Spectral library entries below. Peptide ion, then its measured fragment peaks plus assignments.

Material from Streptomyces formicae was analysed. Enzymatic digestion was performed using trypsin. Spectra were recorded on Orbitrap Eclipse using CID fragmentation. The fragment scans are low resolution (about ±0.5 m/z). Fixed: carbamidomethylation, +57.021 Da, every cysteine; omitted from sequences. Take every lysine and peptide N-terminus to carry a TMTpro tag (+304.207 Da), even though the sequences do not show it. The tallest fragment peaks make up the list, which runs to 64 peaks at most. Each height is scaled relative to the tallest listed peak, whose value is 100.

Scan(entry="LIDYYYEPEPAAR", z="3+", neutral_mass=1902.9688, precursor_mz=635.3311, msms=[
    (227.07, 5),
    (293.14, 23),
    (320.74, 40, "y6++"),
    (321.24, 7),
    (376.17, 6, "y7-H2O++"),
    (385.13, 6, "y7++"),
    (397.16, 6, "y4-NH3+"),
    (405.25, 5),
    (414.27, 58, "y4+"),
    (415.23, 8, "y4+ M+1"),
    (451.32, 36),
    (456.17, 11),
    (466.77, 19, "y8++"),
    (467.29, 5),
    (486.74, 45),
    (487.31, 16),
    (488.12, 4),
    (499.39, 4),
    (513.34, 4, "b2-H2O+"),
    (522.39, 7),
    (531.35, 4, "b2+"),
    (543.25, 8, "y5+"),
    (548.46, 11, "y9++"),
    (567.68, 4),
    (568.32, 93, "b6++"),
    (568.88, 27),
    (571.33, 3),
    (582.70, 11),
    (591.25, 4),
    (599.17, 4),
    (599.89, 4),
    (600.46, 8),
    (605.40, 5),
    (606.32, 4),
    (607.41, 5),
    (609.16, 41),
    (614.22, 6),
    (614.77, 9),
    (617.38, 19),
    (618.17, 9),
    (619.30, 4),
    (623.46, 8),
    (626.31, 13),
    (626.77, 3),
    (640.35, 77, "y6+"),
    (641.35, 23, "y6+ M+1"),
    (646.43, 9, "b3+"),
    (699.48, 6),
    (700.86, 6),
    (769.39, 38, "y7+"),
    (770.45, 12, "y7+ M+1"),
    (774.38, 13),
    (774.89, 7),
    (809.53, 45, "b4+"),
    (810.56, 12, "b4+ M+1"),
    (865.46, 4, "b12++"),
    (865.92, 5),
    (932.51, 24, "y8+"),
    (933.48, 9, "y8+ M+1"),
    (972.57, 100, "b5+"),
    (973.59, 37, "b5+ M+1"),
    (1135.67, 11, "b6+"),
    (1264.63, 28, "b7+"),
    (1265.66, 10, "b7+ M+1")
])
Match probability: 99%

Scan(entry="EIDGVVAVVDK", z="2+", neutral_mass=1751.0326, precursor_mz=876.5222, msms=[
    (434.26, 20, "b1+"),
    (451.34, 58, "y1+"),
    (547.33, 11, "b2+"),
    (566.35, 30, "y2+"),
    (604.28, 4),
    (653.37, 5),
    (653.90, 9),
    (662.42, 78, "b3+"),
    (663.46, 6, "b3+ M+1"),
    (665.46, 42, "y3+"),
    (703.29, 9),
    (719.48, 7, "b4+"),
    (724.37, 5),
    (764.51, 28, "y4+"),
    (779.50, 13),
    (790.49, 8, "a5+"),
    (799.98, 24),
    (802.95, 5),
    (803.41, 5),
    (816.93, 10),
    (817.66, 5, "y5-H2O+"),
    (818.46, 39, "b5+"),
    (823.51, 11),
    (835.51, 41, "y5+"),
    (836.46, 5, "y5+ M+1"),
    (841.34, 38),
    (841.78, 100),
    (843.55, 5),
    (850.42, 21),
    (850.91, 9),
    (858.54, 9),
    (864.64, 6),
    (867.45, 15, "p-H2O++"),
    (899.90, 7),
    (917.57, 45, "b6+"),
    (934.65, 33, "y6+"),
    (973.55, 4),
    (974.03, 6),
    (988.57, 34, "b7+"),
    (989.45, 5, "b7+ M+1"),
    (1027.85, 5),
    (1033.72, 5, "y7+"),
    (1087.68, 49, "b8+"),
    (1088.80, 6, "b8+ M+1"),
    (1090.72, 74, "y8+"),
    (1091.67, 11, "y8+ M+1"),
    (1186.77, 28, "b9+"),
    (1205.72, 24, "y9+"),
    (1208.04, 4),
    (1216.75, 5),
    (1301.74, 69, "b10+"),
    (1302.74, 11, "b10+ M+1"),
    (1318.79, 26, "y10+"),
    (1319.74, 4, "y10+ M+1"),
    (1522.81, 6),
    (1523.12, 5),
    (1590.92, 15),
    (1591.95, 7),
    (1592.90, 16),
    (1593.94, 60),
    (1594.96, 23),
    (1595.92, 13),
    (1596.94, 26),
    (1597.95, 10)
])
Match probability: 99%

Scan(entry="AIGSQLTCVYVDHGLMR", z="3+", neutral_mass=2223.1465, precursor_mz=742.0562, msms=[
    (321.17, 5),
    (372.17, 4),
    (376.24, 4, "b1+"),
    (406.28, 4),
    (417.25, 5),
    (429.19, 4),
    (437.77, 9, "b6++"),
    (438.22, 5),
    (476.29, 6, "y4+"),
    (479.30, 8),
    (479.82, 4),
    (488.30, 8, "b7++"),
    (488.80, 4),
    (489.33, 5),
    (495.75, 4, "y8++"),
    (513.78, 10),
    (514.30, 6),
    (546.35, 6, "b3+"),
    (559.26, 5, "b8-H2O++"),
    (572.29, 5),
    (572.90, 5),
    (613.32, 11, "y5+"),
    (621.32, 5),
    (625.52, 5, "y10++"),
    (633.44, 5, "b4+"),
    (636.39, 6),
    (637.43, 4),
    (668.92, 4),
    (676.25, 6),
    (706.66, 5),
    (707.12, 8),
    (707.53, 11),
    (709.55, 6),
    (714.48, 8),
    (716.18, 9),
    (724.51, 100),
    (728.36, 15, "y6+"),
    (729.41, 6, "y6+ M+1"),
    (730.56, 8),
    (733.47, 14, "a5+"),
    (761.45, 18, "b5+"),
    (762.46, 9, "b5+ M+1"),
    (827.51, 14, "y7+"),
    (828.40, 7, "y7+ M+1"),
    (874.63, 13, "b6+"),
    (875.54, 5, "b6+ M+1"),
    (960.43, 4),
    (975.55, 5, "b7+"),
    (990.48, 24, "y8+"),
    (991.52, 17, "y8+ M+1"),
    (992.50, 8),
    (1025.44, 4, "b16++"),
    (1025.98, 7),
    (1032.98, 4),
    (1035.02, 4),
    (1035.48, 5),
    (1089.55, 8, "y9+"),
    (1090.60, 5, "y9+ M+1"),
    (1234.72, 4, "b9+"),
    (1249.62, 5, "y10+"),
    (1250.64, 9),
    (1271.76, 5),
    (1350.69, 4, "y11+"),
    (1351.71, 6)
])
Match probability: 99%

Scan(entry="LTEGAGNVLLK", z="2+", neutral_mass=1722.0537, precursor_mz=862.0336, msms=[
    (390.26, 10, "a1+"),
    (418.33, 40, "b1+"),
    (451.29, 84, "y1+"),
    (519.37, 16, "b2+"),
    (523.85, 10),
    (564.46, 62, "y2+"),
    (648.37, 42, "b3+"),
    (677.52, 58, "y3+"),
    (678.48, 9, "y3+ M+1"),
    (699.38, 15),
    (705.44, 15, "b4+"),
    (737.39, 15),
    (748.41, 13),
    (772.94, 20),
    (776.56, 60, "y4+"),
    (777.37, 11, "y4+ M+1"),
    (779.08, 9),
    (801.37, 16),
    (808.99, 10),
    (809.55, 19),
    (811.82, 9),
    (812.89, 12),
    (820.81, 10),
    (821.40, 16),
    (826.70, 37),
    (827.14, 27),
    (827.48, 15),
    (831.01, 9),
    (833.50, 11, "b6+"),
    (834.59, 11),
    (835.91, 13),
    (839.06, 9),
    (839.77, 16),
    (841.02, 15),
    (843.97, 16),
    (844.42, 21),
    (849.99, 10),
    (853.00, 33, "p-H2O++"),
    (853.54, 15),
    (942.52, 12),
    (947.62, 73, "y6+"),
    (964.32, 9),
    (1018.70, 17, "y7+"),
    (1046.58, 69, "b8+"),
    (1047.47, 15, "b8+ M+1"),
    (1075.66, 59, "y8+"),
    (1076.69, 9, "y8+ M+1"),
    (1159.68, 84, "b9+"),
    (1160.71, 20, "b9+ M+1"),
    (1204.70, 31, "y9+"),
    (1272.78, 100, "b10+"),
    (1273.76, 20, "b10+ M+1"),
    (1305.78, 76, "y10+"),
    (1306.84, 18, "y10+ M+1"),
    (1418.95, 12),
    (1493.96, 26),
    (1561.91, 26),
    (1562.95, 37),
    (1563.95, 14),
    (1564.95, 25),
    (1565.96, 88),
    (1566.91, 56),
    (1567.95, 80),
    (1568.91, 63)
])
Match probability: 99%